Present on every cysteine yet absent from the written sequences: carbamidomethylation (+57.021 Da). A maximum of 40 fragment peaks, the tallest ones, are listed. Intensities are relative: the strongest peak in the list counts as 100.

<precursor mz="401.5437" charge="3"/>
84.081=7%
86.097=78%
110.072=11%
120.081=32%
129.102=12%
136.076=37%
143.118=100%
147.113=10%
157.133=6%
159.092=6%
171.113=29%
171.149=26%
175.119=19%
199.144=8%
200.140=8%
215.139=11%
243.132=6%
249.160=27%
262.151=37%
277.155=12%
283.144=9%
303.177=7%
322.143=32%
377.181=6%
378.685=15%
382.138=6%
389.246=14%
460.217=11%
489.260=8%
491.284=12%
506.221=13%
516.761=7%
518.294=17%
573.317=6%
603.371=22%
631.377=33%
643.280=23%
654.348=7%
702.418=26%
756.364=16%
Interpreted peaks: 175.119 y(1) | 262.151 y(2) | 377.181 y(3) | 506.221 y(4) | 643.280 y(5) | 322.143 y(5)++ | 756.364 y(6) | 378.685 y(6)++ | 460.217 y(7)++ | 516.761 y(8)++ | 171.113 b(2) | 143.118 a(2) | 249.160 int(LY-CO) | 277.155 int(LY) | 382.138 int(HED) | 86.097 imm. L/I | 110.072 imm. H | 136.076 imm. Y
Peptide candidates:
  GLLYLHEDSR	95%
Chemical formula: C53H83N15O17
Mass error: +0.1 ppm
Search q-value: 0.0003
Precursor neutral mass: 1201.609 Da
Order not fixed by the main ion series: G1-L2

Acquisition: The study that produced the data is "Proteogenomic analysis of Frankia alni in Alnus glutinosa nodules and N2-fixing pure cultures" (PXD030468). Experimental condition: organism: Frankia alni; strain: ACN14a. The protease used was trypsin. Acquired on Q Exactive HF.